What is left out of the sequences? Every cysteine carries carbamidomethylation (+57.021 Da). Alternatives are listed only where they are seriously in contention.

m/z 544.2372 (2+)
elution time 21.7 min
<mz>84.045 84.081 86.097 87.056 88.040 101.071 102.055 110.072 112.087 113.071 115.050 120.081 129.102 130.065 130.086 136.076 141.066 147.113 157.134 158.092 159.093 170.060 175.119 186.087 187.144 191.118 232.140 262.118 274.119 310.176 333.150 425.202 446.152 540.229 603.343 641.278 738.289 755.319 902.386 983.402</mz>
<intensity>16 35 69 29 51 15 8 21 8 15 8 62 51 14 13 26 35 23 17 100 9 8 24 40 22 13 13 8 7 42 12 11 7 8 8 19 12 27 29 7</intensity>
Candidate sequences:
1. NAFNTDDYK 0.99
Theoretical neutral mass: 1086.4618 Da
Precursor error: -1.8 ppm
Explained intensity: 63%
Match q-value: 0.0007
Measured neutral mass: 1086.460 Da
Order not shown by the fragments: N1-A2
Ions assigned: 147.113 -> y1; 310.176 -> y2; 425.202 -> y3; 540.229 -> y4; 641.278 -> y5; 755.319 -> y6; 902.386 -> y7; 186.087 -> b2; 129.102 -> y1-H2O; 130.086 -> y1-NH3; 738.289 -> y6-NH3; 87.056 -> a1; 158.092 -> a2; 262.118 -> internal-FN; 446.152 -> internal-NTDD; 84.081 -> imm. K-NH3; 88.040 -> imm. D; 120.081 -> imm. F; 136.076 -> imm. Y

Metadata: Proteolytic enzyme: trypsin. Fragmentation | HCD.